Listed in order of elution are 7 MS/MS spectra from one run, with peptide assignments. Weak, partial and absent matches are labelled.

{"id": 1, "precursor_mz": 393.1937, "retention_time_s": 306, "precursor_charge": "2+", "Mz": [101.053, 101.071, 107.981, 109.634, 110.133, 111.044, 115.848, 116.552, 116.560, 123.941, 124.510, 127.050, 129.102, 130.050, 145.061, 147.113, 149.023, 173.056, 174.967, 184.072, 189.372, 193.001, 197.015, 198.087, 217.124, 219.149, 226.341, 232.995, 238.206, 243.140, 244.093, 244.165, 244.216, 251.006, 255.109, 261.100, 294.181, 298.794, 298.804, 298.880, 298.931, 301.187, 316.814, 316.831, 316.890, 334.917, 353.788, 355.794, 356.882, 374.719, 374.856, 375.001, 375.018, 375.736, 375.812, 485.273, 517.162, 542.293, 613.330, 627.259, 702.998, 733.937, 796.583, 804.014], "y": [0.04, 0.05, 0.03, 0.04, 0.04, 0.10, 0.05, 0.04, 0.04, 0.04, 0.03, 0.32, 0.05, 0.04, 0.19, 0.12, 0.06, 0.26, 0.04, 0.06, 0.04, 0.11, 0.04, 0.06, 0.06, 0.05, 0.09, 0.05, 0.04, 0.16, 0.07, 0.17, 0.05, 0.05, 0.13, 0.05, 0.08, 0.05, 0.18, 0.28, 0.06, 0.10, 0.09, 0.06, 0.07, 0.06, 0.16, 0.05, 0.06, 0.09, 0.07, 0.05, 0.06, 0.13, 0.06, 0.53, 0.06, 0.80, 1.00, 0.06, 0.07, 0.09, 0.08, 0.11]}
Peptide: GDAGP[+15.9949]AGPK
ID confidence: favoured, 75%
Alternative assignments: none found
Interpreted peaks:
y1-H2O: 129.102
a2: 145.061
y1: 147.113
b2: 173.056
y5²⁺: 243.140
b3: 244.093
y2: 244.165
y3: 301.187
y5: 485.273
y6: 542.293
y7: 613.330

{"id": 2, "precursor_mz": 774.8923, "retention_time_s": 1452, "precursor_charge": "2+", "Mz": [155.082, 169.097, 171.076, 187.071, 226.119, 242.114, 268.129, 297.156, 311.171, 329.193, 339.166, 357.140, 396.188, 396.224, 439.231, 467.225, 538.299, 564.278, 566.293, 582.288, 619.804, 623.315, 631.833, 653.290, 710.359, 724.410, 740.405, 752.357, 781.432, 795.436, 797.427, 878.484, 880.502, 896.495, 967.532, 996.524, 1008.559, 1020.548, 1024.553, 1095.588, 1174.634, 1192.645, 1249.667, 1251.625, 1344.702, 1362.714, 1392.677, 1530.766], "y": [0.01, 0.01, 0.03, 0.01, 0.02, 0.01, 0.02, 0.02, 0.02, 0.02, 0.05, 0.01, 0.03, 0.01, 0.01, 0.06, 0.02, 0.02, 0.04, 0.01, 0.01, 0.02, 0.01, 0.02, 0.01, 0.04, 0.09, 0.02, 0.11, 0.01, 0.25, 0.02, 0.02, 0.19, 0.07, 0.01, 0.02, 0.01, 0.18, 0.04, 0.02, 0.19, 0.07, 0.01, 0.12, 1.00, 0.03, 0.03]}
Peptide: GEP[+15.9949]GPAGAVGP[+15.9949]AGAVGPR
ID confidence: favoured, 70%
Alternative assignments: none found
Interpreted peaks:
internal-GP: 155.082
internal-PA: 169.097
internal-P[+15.9949]G: 171.076
b2: 187.071
internal-GPA: 226.119
internal-GP[+15.9949]A: 242.114
internal-P[+15.9949]GP: 268.129
internal-PAGA: 297.156
y3: 329.193
internal-P[+15.9949]GPA: 339.166
b4: 357.140
internal-P[+15.9949]GPAG: 396.188
internal-PAGAV: 396.224
internal-P[+15.9949]GPAGA: 467.225
b8: 653.290
y8: 740.405
b9: 752.357
y9: 797.427
y10: 896.495
y11: 967.532
y12: 1024.553
y13: 1095.588
y14: 1192.645
y15: 1249.667
y16: 1362.714

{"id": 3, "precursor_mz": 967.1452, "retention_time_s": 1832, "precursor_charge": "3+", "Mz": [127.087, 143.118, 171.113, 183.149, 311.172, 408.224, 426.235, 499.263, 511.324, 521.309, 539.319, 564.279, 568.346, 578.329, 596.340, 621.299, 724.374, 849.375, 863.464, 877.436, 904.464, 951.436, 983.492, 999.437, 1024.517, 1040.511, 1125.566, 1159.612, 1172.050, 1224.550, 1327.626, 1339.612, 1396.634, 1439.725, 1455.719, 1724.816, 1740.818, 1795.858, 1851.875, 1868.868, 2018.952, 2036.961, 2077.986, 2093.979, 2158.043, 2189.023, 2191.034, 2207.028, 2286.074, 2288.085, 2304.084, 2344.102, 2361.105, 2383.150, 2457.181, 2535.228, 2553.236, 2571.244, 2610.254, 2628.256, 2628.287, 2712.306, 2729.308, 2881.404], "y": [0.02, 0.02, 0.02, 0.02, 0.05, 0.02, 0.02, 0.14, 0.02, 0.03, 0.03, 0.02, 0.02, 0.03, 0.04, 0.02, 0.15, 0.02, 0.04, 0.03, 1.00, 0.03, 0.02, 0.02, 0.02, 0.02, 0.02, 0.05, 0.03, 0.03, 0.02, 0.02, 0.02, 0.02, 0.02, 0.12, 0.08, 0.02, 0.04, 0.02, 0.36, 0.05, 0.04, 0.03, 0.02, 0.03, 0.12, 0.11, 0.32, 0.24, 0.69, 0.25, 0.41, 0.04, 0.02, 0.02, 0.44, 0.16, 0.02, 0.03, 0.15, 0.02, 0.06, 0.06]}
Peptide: GLTGPIGPP[+15.9949]GPAGAP[+15.9949]GDKGETGPSGPAGP[+15.9949]TGAR
ID confidence: uncertain, 55%
Alternative assignments: GLTGPIGPP[+15.9949]GPAGAP[+15.9949]GDKGETGPSGP[+15.9949]AGPTGAR (outside chance, 15%)
Same sequence; the site is what is uncertain.
Interpreted peaks, taking the likeliest candidate:
a2: 143.118
b2: 171.113
b4-H2O: 311.172
b5-H2O: 408.224
b5: 426.235
y5-H2O: 499.263
a6: 511.324
b6-H2O: 521.309
b6: 539.319
a7: 568.346
b7-H2O: 578.329
b7: 596.340
y8-H2O: 724.374
b10: 863.464
y11: 983.492
y12: 1040.511
b14: 1159.612
y27-H2O²⁺: 1172.050
y15: 1327.626
y16: 1455.719
y19: 1740.818
y21: 1868.868
y23-H2O: 2018.952
y23: 2036.961
y24: 2093.979
b25: 2158.043
y25-H2O: 2189.023
y25: 2207.028
y26-H2O: 2286.074
y26: 2304.084
y27: 2361.105
b28: 2383.150
y28-NH3: 2457.181
y29-H2O: 2553.236
y29: 2571.244
y30-H2O: 2610.254
y30: 2628.256
y31-NH3: 2712.306
y31: 2729.308

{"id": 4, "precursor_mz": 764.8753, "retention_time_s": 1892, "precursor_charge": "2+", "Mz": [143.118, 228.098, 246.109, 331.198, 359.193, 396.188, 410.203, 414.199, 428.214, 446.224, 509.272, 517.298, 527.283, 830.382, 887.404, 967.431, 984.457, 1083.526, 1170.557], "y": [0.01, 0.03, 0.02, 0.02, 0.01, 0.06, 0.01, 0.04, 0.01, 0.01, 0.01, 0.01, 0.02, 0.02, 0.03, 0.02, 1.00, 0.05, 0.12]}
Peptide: STGISVPGP[+15.9949]M[+15.9949]GPSGPR
ID confidence: outside chance, 10%
Alternative assignments: STGISVPGPM[+15.9949]GP[+15.9949]SGPR (outside chance, 10%); STGISVPGPM[+15.9949]GPSGP[+15.9949]R (outside chance, 10%)
Same sequence; the site is what is uncertain.
Interpreted peaks, taking the likeliest candidate:
b3-H2O: 228.098
b3: 246.109
a4: 331.198
b4: 359.193
b5-H2O: 428.214
b5: 446.224
b6-H2O: 527.283
y8: 830.382
y9: 887.404
y10-NH3: 967.431
y10: 984.457
y11: 1083.526
y12: 1170.557

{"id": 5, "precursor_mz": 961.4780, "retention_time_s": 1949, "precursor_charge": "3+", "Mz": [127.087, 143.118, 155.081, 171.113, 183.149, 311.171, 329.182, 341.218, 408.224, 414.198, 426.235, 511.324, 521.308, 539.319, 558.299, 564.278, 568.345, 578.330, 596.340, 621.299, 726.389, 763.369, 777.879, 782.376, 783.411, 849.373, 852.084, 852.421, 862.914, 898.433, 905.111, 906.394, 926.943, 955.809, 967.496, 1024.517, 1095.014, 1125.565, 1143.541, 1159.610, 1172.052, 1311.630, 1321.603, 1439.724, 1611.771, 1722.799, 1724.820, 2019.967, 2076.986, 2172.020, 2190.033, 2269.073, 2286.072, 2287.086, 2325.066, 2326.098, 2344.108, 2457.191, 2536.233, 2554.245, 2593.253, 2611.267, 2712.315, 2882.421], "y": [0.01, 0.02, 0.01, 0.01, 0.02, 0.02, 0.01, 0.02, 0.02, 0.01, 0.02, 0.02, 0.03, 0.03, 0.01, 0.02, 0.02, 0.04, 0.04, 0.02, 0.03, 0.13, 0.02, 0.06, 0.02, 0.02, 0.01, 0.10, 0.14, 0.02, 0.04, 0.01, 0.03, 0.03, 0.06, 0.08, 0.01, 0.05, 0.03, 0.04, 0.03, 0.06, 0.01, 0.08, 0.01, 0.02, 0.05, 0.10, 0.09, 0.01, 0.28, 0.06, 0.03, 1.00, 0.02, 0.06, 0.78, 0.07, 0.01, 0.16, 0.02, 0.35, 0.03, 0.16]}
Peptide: GLTGPIGPPGPAGANGEKGEVGP[+15.9949]P[+15.9949]GPAGSAGAR
ID confidence: outside chance, 15%
Alternative assignments: GLTGPIGPPGPAGANGEKGEVGPP[+15.9949]GP[+15.9949]AGSAGAR (outside chance, 15%)
Same sequence; the site is what is uncertain.
Interpreted peaks, taking the likeliest candidate:
internal-GP-CO: 127.087
a2: 143.118
internal-GP: 155.081
b2: 171.113
b4-H2O: 311.171
b4: 329.182
b5-H2O: 408.224
b5: 426.235
a6: 511.324
b6-H2O: 521.308
b6: 539.319
a7: 568.345
b7-H2O: 578.330
b7: 596.340
prec-NH3³⁺: 955.809
y13: 1125.565
y15: 1311.630
y16: 1439.724
y19-NH3: 1722.799
y25: 2190.033
y26: 2287.086
y27-H2O: 2326.098
y27: 2344.108
y28: 2457.191
y29-H2O: 2536.233
y29: 2554.245
y30-H2O: 2593.253
y30: 2611.267
y31: 2712.315
prec: 2882.421

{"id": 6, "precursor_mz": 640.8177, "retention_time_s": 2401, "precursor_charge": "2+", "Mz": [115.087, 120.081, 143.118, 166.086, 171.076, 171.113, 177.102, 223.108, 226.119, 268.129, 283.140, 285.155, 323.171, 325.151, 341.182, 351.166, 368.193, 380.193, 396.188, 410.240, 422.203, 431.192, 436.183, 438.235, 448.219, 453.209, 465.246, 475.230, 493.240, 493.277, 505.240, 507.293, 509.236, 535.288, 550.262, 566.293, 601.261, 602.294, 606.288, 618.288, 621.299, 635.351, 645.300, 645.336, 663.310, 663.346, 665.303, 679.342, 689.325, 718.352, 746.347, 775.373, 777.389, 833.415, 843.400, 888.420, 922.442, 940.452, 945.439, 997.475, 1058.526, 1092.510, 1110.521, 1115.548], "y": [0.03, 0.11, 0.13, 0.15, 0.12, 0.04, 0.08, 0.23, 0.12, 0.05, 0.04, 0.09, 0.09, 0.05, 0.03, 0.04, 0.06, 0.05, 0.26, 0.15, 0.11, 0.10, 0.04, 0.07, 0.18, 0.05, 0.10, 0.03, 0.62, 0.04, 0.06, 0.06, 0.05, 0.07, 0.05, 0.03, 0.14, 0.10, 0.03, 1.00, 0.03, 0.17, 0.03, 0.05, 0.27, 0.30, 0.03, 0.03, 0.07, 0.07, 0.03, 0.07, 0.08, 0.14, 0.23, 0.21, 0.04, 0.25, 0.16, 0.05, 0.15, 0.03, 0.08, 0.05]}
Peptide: GLP[+15.9949]GPPGP[+15.9949]QGESR
ID confidence: favoured, 75%
Alternative assignments: none found
Interpreted peaks:
a2: 143.118
b2: 171.113
internal-P[+15.9949]GP: 268.129
b4-H2O: 323.171
b4: 341.182
internal-PGP[+15.9949]Q: 396.188
a5: 410.240
y8²⁺: 422.203
y4-NH3: 431.192
b5: 438.235
y4: 448.219
internal-PGP[+15.9949]QG: 453.209
internal-PPGP[+15.9949]Q: 493.240
a6: 507.293
b6: 535.288
internal-PPGP[+15.9949]QG: 550.262
y6: 689.325
y7: 746.347
b9: 833.415
y8: 843.400
y9-H2O: 922.442
y9: 940.452
y10: 997.475
y11-H2O: 1092.510
y11: 1110.521

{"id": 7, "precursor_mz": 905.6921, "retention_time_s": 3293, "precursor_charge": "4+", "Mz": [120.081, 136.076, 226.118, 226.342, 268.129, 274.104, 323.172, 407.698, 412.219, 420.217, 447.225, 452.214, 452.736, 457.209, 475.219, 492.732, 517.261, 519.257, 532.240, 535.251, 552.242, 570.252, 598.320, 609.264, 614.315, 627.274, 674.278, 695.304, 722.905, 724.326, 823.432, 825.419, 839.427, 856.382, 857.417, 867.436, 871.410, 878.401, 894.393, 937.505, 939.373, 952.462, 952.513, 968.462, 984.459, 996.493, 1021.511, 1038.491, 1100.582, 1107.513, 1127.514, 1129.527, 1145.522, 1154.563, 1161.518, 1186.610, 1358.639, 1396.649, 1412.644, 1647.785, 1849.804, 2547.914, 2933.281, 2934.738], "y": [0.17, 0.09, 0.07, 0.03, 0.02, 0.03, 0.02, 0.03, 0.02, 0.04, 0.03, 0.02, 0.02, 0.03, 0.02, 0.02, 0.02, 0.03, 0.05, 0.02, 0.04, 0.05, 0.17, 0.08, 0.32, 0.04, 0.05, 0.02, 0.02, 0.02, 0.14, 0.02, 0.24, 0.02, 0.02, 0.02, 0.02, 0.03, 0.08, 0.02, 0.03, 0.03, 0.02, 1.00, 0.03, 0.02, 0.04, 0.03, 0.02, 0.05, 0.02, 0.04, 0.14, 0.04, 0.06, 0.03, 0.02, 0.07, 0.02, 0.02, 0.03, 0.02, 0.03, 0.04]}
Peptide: TGDAGPAGPP[+15.9949]GPPGPPGPPGPPSGGYDLSFLPQPP[+15.9949]QEK
ID confidence: outside chance, 20%
Alternative assignments: TGDAGPAGPPGPP[+15.9949]GPPGPPGPPSGGYDLSFLPQPP[+15.9949]QEK (outside chance, 15%)
Same sequence; the site is what is uncertain.
Interpreted peaks, taking the likeliest candidate:
F immonium: 120.081
Y immonium: 136.076
internal-AGP: 226.118
internal-GPP[+15.9949]: 268.129
b3: 274.104
internal-PQP: 323.172
y7²⁺: 420.217
y4: 517.261
internal-PP[+15.9949]GPPG: 519.257
b7-H2O: 552.242
b7: 570.252
b8-H2O: 609.264
y5: 614.315
b8: 627.274
b9: 724.326
y7: 839.427
b11: 894.393
y8: 952.513
b14-H2O: 1127.514
b14: 1145.522
y10: 1186.610
b17: 1396.649
b20: 1647.785

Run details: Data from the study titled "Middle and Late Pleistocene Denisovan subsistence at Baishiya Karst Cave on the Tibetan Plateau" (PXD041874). Palaeoproteomic (ZooMS and shotgun LC-MS/MS) study of the Pleistocene faunal assemblage from a cave on the Tibetan Plateau, used to identify animal taxa and a hominin rib and to study Denisovan subsistence. Modern reference bones of mammal species living in or around the Tibetan Plateau were analysed by LC-MS/MS to build a collagen peptide reference database for taxonomic identification. Sample conditions: material: bone; setting: modern reference specimen. Enzyme: trypsin. MS instrument: Orbitrap Exploris 480.